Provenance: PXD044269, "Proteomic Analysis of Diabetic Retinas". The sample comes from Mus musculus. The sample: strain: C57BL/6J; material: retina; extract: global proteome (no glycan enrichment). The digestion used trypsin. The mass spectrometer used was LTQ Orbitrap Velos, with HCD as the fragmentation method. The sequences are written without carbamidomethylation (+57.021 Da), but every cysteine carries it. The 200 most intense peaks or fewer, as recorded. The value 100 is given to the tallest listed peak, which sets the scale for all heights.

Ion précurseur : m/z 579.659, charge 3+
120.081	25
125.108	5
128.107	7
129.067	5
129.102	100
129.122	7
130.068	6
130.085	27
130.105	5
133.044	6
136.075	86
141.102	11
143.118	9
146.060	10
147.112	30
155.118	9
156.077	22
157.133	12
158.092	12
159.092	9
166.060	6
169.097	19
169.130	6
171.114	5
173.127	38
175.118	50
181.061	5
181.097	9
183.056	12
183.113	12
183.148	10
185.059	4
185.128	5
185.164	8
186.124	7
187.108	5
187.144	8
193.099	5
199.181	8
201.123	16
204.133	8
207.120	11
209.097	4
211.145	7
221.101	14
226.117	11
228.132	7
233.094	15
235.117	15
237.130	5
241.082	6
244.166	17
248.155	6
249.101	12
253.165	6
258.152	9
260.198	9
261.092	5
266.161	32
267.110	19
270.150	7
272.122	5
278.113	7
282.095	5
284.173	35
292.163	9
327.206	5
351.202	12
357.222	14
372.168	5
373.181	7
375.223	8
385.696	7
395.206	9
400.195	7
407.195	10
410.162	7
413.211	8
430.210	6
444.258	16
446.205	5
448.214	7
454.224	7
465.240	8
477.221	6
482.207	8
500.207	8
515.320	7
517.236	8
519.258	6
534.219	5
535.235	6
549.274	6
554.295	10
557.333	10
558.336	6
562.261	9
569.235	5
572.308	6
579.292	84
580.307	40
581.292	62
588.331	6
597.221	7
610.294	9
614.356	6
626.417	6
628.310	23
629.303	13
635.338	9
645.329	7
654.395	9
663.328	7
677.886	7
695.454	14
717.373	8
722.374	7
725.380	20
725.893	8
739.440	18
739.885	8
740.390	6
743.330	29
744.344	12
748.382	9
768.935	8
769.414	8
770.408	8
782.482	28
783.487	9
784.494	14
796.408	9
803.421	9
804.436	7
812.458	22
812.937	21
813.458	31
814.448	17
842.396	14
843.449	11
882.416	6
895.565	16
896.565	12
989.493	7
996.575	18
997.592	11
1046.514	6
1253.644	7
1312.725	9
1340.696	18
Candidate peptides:
1. LSSLRPIKVDSQEHK (99%)
Mods: none
Molecular formula: C75H129N23O24
Theoretical neutral mass: 1735.9581 Da
Intensity explained: 26%
Backbone bonds with an ion: 10 of 14
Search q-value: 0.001
Protein: Beta-crystallin B2 (Crybb2, P62696)
Position in protein: 94-108
Protein's organism: Mus musculus
Peak labels: y1 147.112; y2 284.173; y3 413.211; y5 628.310; y6 743.330; y6++ 372.168; y7 842.396; y13++ 768.935; y14++ 812.458; b2 201.123; b5 557.333; b6 654.395; b8 895.565; y1-H2O 129.102; y1-NH3 130.085; y2-H2O 266.161; y3-H2O 395.206; y5-H2O 610.294; b2-H2O 183.113; a2 173.127; internal-SLR 357.222; internal-SSLR 444.258; b5 isotope 558.336; b8 isotope 896.565